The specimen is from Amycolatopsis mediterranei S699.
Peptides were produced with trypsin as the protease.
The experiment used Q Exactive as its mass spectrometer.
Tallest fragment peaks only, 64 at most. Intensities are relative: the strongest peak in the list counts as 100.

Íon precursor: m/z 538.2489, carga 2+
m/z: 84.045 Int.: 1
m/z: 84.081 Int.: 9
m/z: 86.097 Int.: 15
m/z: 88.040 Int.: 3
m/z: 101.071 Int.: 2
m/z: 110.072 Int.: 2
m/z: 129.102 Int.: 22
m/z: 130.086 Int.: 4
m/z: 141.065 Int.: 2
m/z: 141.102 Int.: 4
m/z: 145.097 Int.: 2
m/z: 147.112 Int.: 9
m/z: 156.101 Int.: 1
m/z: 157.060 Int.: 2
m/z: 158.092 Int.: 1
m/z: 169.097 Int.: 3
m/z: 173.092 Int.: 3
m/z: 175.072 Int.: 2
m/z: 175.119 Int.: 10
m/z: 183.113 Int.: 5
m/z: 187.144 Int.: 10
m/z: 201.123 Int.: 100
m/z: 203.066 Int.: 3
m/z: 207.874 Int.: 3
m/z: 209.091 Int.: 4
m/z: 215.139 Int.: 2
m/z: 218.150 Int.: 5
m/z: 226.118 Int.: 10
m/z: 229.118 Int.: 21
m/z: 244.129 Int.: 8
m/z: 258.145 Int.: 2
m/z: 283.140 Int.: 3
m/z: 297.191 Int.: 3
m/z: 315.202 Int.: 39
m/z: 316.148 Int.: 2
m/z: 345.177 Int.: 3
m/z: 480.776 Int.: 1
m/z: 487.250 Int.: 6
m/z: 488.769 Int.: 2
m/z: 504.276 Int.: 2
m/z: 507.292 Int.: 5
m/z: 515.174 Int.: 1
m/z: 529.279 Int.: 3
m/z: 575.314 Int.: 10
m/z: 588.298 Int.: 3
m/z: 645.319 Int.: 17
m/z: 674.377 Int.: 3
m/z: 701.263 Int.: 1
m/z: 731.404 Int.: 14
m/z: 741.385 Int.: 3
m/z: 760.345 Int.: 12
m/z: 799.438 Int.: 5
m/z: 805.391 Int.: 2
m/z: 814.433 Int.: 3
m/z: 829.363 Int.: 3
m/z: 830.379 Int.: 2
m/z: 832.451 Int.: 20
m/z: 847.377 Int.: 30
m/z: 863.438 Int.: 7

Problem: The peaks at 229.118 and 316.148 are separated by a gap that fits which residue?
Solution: Subtraction gives 87.030, which matches the residue mass of serine (S) (87.032).

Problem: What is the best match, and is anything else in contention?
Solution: DLSDGTGDPAK (near certain)

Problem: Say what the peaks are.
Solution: 201.12 = a2, 315.20 = y3, 847.38 = y9, 129.10 = y1-18, 229.12 = b2, 645.32 = y7, 86.10 = imm L/I, 760.35 = y8, 147.11 = y1, 84.08 = imm K-17, 244.13 = y5^2+, 487.25 = y5, 218.15 = y2, 130.09 = y1-17, 141.10 = internal PA-28, 588.30 = y6, 88.04 = a1, 829.36 = y9-18, 203.07 = internal SD, 169.10 = internal PA, 297.19 = y3-18, 175.07 = internal SD-28, 316.15 = b3